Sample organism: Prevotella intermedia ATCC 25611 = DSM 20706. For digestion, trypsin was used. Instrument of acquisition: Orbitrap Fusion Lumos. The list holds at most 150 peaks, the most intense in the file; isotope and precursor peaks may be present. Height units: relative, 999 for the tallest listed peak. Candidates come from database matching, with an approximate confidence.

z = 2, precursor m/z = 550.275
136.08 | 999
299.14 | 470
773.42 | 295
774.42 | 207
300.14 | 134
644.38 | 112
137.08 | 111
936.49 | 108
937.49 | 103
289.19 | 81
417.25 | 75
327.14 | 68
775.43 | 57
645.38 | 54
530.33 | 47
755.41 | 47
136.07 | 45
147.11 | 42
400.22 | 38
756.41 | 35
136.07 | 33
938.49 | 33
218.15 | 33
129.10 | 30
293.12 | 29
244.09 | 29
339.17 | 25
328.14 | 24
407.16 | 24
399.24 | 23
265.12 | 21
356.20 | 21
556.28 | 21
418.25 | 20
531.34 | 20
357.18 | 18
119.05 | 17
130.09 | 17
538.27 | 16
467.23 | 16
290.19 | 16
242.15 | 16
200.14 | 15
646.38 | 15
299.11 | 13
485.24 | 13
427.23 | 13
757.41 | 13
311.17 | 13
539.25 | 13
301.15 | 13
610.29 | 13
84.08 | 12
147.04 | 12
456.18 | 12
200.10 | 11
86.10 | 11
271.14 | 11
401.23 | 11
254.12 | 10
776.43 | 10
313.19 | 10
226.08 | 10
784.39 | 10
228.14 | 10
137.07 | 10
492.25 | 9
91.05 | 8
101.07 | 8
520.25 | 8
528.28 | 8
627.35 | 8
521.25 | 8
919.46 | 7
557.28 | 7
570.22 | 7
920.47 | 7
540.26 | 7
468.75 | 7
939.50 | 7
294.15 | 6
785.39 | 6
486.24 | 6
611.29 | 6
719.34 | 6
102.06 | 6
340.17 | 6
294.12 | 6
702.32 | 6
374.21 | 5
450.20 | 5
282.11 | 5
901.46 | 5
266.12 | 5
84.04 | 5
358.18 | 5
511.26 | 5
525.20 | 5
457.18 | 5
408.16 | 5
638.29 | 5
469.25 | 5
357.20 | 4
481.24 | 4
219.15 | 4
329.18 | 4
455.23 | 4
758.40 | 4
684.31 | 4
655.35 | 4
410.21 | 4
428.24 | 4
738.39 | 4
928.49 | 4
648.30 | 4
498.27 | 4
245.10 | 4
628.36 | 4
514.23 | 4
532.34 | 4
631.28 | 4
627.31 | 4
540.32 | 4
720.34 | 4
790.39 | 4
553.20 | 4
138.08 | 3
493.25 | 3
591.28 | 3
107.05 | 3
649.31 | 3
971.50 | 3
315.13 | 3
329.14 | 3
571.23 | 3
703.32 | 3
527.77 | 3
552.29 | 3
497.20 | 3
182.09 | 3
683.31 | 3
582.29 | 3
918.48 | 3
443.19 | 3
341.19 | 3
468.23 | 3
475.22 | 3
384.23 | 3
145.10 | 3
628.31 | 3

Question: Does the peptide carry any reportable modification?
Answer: No modification to report.

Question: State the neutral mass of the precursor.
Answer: The calculation (m/z − 1.00728) × 2 returns 1098.535 Da.

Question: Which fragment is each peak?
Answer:
84.04 immonium E-H2O
84.08 immonium K-NH3
86.10 immonium L/I
101.07 immonium Q
102.06 immonium E
129.10 y1-H2O
130.09 y1-NH3
136.08 immonium Y
137.08 immonium Y iso1
138.08 immonium Y iso2
147.11 y1
200.10 int. QA
200.14 y2-H2O
218.15 y2
219.15 y2 iso1
226.08 int. EN-H2O
228.14 int. NI
242.15 int. IQ
244.09 int. EN
245.10 int. EN iso1
265.12 int. YE-CO
266.12 int. YE-CO iso1
271.14 int. QAA
289.19 y3
290.19 y3 iso1
293.12 int. YE
294.12 int. YE iso1
299.14 a2
300.14 a2 iso1
301.15 a2 iso2
313.19 int. IQA
327.14 b2
328.14 b2 iso1
329.14 b2 iso2
339.17 int. ENI-H2O
340.17 int. ENI-H2O iso1
356.20 int. NIQ
357.18 int. ENI
357.20 int. NIQ iso1
358.18 int. ENI iso1
384.23 int. IQAA
399.24 y4-H2O
400.22 y4-NH3
401.23 y4-NH3 iso1
407.16 int. YEN
408.16 int. YEN iso1
417.25 y4
418.25 y4 iso1
427.23 int. NIQA
428.24 int. NIQA iso1
456.18 b3
457.18 b3 iso1
468.75 y8++
469.25 y8++ iso1
485.24 int. ENIQ
486.24 int. ENIQ iso1
520.25 int. YENI
530.33 y5
531.34 y5 iso1
532.34 y5 iso2
553.20 b4-NH3
570.22 b4
571.23 b4 iso1
627.35 y6-NH3
628.36 y6-NH3 iso1
644.38 y6
645.38 y6 iso1
646.38 y6 iso2
683.31 b5
755.41 y7-H2O
756.41 y7-H2O iso1
757.41 y7-H2O iso2
758.40 y7-H2O iso3
773.42 y7
774.42 y7 iso1
775.43 y7 iso2
776.43 y7 iso3
918.48 y8-H2O
919.46 y8-NH3
920.47 y8-NH3 iso1
936.49 y8
937.49 y8 iso1
938.49 y8 iso2
939.50 y8 iso3

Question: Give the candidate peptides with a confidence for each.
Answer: YYENIQAAK (near certain)

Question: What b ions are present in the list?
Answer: b2, b3, b4 and b5.

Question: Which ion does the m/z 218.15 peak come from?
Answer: mz=218.15; ion=y2; description=the last 2 residues (AK), charge 1+